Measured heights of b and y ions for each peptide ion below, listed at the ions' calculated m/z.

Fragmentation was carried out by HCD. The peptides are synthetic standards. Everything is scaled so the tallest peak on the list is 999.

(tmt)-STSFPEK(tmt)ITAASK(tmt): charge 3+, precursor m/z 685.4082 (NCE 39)
m/z 1402.87; height 50; ann y9
m/z 878.45; height 210; ann b6
m/z 869.51; height 190; ann y12^2
m/z 839.97; height 90; ann b12^2
m/z 819.51; height 450; ann y6
m/z 818.99; height 120; ann y11^2
m/z 796.46; height 220; ann b11^2
m/z 775.47; height 180; ann y10^2
m/z 760.94; height 220; ann b10^2
m/z 725.42; height 370; ann b9^2
m/z 706.43; height 979; ann y5
m/z 701.94; height 879; ann y9^2
m/z 674.90; height 410; ann b8^2
m/z 652.35; height 829; ann b4
m/z 618.36; height 999; ann b7^2
m/z 605.38; height 679; ann y4
m/z 588.89; height 450; ann y7^2
m/z 534.34; height 599; ann y3
m/z 505.28; height 859; ann b3
m/z 463.31; height 639; ann y2
m/z 418.25; height 380; ann b2
m/z 376.28; height 529; ann y1
m/z 317.20; height 529; ann b1

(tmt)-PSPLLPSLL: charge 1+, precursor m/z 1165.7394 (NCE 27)
m/z 1034.64; height 160; ann b8
m/z 921.56; height 70; ann b7
m/z 834.53; height 20; ann b6
m/z 752.49; height 70; ann y7
m/z 737.48; height 999; ann b5
m/z 624.39; height 190; ann b4
m/z 542.35; height 10; ann y5
m/z 429.27; height 40; ann y4
m/z 414.26; height 120; ann b2

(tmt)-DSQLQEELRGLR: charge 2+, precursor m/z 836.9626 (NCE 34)
m/z 1498.81; height 46; ann b11
m/z 1328.73; height 46; ann y11
m/z 1059.52; height 93; ann b7
m/z 930.47; height 70; ann b6
m/z 801.43; height 70; ann b5
m/z 749.91; height 93; ann b11^2
m/z 743.45; height 70; ann y6
m/z 673.37; height 70; ann b4
m/z 664.87; height 999; ann y11^2
m/z 614.41; height 93; ann y5
m/z 560.29; height 93; ann b3
m/z 432.23; height 46; ann b2
m/z 345.20; height 186; ann b1
m/z 175.12; height 163; ann y1

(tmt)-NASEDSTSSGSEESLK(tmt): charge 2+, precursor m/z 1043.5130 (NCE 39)
m/z 1510.63; height 110; ann b13
m/z 1455.70; height 110; ann y12
m/z 1340.67; height 340; ann y11
m/z 1165.52; height 70; ann b10
m/z 1152.59; height 220; ann y9
m/z 1108.50; height 90; ann b9
m/z 1065.56; height 160; ann y8
m/z 1021.46; height 150; ann b8
m/z 978.53; height 180; ann y7
m/z 934.43; height 150; ann b7
m/z 833.38; height 110; ann b6
m/z 746.35; height 999; ann b5
m/z 705.43; height 230; ann y4
m/z 631.32; height 160; ann b4
m/z 576.39; height 440; ann y3
m/z 502.28; height 280; ann b3
m/z 489.36; height 270; ann y2
m/z 415.25; height 350; ann b2
m/z 376.28; height 769; ann y1
m/z 344.21; height 619; ann b1

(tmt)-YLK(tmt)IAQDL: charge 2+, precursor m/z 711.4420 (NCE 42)
m/z 1047.70; height 20; ann b5
m/z 1029.65; height 70; ann y7
m/z 976.66; height 20; ann b4
m/z 916.57; height 100; ann y6
m/z 863.58; height 100; ann b3
m/z 645.89; height 320; ann b7^2
m/z 588.38; height 170; ann b6^2
m/z 524.35; height 410; ann b5^2
m/z 506.32; height 539; ann b2
m/z 488.83; height 480; ann b4^2
m/z 446.22; height 10; ann y4
m/z 393.23; height 999; ann b1
m/z 375.19; height 20; ann y3
m/z 247.13; height 40; ann y2
m/z 132.10; height 70; ann y1

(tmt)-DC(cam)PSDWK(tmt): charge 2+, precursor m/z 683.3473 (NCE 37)
m/z 1021.50; height 160; ann y6
m/z 990.42; height 50; ann b6
m/z 861.47; height 340; ann y5
m/z 804.34; height 829; ann b5
m/z 764.41; height 70; ann y4
m/z 689.31; height 50; ann b4
m/z 677.38; height 100; ann y3
m/z 602.28; height 30; ann b3
m/z 562.36; height 999; ann y2
m/z 511.25; height 20; ann y6^2
m/z 505.23; height 340; ann b2
m/z 376.28; height 290; ann y1
m/z 345.20; height 519; ann b1

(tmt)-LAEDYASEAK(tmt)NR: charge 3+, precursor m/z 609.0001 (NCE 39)
m/z 1482.74; height 30; ann y11
m/z 1411.70; height 10; ann y10
m/z 1282.66; height 40; ann y9
m/z 1167.63; height 60; ann y8
m/z 1108.54; height 60; ann b8
m/z 1004.57; height 80; ann y7
m/z 979.49; height 40; ann b7
m/z 933.53; height 90; ann y6
m/z 892.46; height 80; ann b6
m/z 846.50; height 30; ann y5
m/z 821.42; height 200; ann b5
m/z 741.87; height 50; ann y11^2
m/z 717.46; height 80; ann y4
m/z 706.35; height 20; ann y10^2
m/z 658.36; height 999; ann b4
m/z 641.83; height 20; ann y9^2
m/z 584.32; height 130; ann y8^2
m/z 543.33; height 230; ann b3
m/z 502.79; height 30; ann y7^2
m/z 467.27; height 30; ann y6^2
m/z 423.75; height 10; ann y5^2
m/z 414.29; height 230; ann b2
m/z 359.23; height 110; ann y4^2
m/z 343.25; height 320; ann b1
m/z 323.71; height 10; ann y3^2
m/z 289.16; height 70; ann y2
m/z 175.12; height 340; ann y1